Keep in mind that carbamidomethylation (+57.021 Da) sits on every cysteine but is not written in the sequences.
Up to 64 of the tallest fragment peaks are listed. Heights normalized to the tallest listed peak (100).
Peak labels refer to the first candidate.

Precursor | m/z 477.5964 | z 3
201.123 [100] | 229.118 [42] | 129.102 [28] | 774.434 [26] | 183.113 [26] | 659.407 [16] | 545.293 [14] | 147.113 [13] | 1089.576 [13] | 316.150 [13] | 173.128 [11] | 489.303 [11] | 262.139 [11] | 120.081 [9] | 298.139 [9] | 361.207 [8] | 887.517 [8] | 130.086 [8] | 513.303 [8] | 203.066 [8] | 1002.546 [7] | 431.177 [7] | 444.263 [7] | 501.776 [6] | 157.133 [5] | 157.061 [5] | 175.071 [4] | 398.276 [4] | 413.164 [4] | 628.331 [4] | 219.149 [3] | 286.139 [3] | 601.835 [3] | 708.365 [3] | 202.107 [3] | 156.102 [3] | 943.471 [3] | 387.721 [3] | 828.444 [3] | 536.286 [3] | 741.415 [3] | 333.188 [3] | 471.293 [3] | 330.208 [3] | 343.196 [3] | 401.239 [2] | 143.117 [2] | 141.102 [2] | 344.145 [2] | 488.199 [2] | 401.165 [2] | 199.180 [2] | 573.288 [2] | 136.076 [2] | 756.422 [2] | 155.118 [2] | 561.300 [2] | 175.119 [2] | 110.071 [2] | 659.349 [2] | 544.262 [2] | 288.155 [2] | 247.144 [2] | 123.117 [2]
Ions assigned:
147.113 y1
262.139 y2
361.207 y3
489.303 y4
659.407 y6
330.208 y6^2+
774.434 y7
387.721 y7^2+
887.517 y8
444.263 y8^2+
1002.546 y9
501.776 y9^2+
1089.576 y10
545.293 y10^2+
601.835 y11^2+
659.349 y12^2+
229.118 b2
544.262 b5
129.102 y1-18
130.086 y1-17
343.196 y3-18
471.293 y4-18
756.422 y7-18
536.286 y10-18^2+
201.123 a2
175.071 int. SD-28
203.066 int. SD
286.139 int. IDG
298.139 int. DLS-18
316.150 int. DLS
344.145 int. DID
398.276 int. GIKV
401.165 int. DIDG
431.177 int. DLSD
Sequence: LDLSDIDGIKVDK
Chance of being right: 99%
Mass error: +0.7 ppm
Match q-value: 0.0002
Organism: Coprothermobacter proteolyticus
Neutral mass: 1429.767 Da
Residues the ladder does not order: G8-I9

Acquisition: Enzyme used for proteolysis: trypsin. Instrument: Q Exactive; fragmentation: HCD.